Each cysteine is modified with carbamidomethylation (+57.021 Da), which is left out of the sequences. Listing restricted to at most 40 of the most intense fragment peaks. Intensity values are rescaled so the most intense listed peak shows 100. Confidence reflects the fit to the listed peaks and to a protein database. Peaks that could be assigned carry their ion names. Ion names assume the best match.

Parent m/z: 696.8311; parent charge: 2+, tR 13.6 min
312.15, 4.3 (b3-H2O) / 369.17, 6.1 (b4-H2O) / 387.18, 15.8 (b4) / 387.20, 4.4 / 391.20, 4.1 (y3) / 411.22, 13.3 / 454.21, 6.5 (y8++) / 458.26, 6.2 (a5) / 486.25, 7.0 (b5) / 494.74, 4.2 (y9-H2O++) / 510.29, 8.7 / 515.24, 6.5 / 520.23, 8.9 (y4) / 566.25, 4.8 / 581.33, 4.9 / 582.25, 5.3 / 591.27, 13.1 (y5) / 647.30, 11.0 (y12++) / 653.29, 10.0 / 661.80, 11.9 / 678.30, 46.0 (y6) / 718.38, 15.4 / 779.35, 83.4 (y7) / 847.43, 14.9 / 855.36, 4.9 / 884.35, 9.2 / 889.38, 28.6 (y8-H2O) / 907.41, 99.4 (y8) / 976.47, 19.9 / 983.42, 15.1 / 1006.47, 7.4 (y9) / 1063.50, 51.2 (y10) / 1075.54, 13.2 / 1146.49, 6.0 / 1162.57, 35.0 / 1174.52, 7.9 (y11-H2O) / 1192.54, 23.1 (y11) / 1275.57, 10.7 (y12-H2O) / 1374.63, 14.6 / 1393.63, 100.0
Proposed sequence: VTEGVQTSAESER
Posterior probability: 99%
Could also be: nothing close
Mods: none
Chemical formula: C55H93N17O25
Theoretical neutral mass: 1391.6529 Da
Precursor error: -3.7 ppm
Bonds covered: 10 of 12
Probably co-isolated: ACSVEEHAVYTK (2+), giving y3 = 411.22, y4 = 510.29, y5 = 581.33, y6 = 718.38, y7 = 847.43, b8 = 884.35, y8 = 976.47, b9 = 983.42, y9 = 1075.54, b10 = 1146.49, y10 = 1162.57

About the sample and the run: The proteins had been digested by trypsin. Spectra were acquired on timsTOF Pro.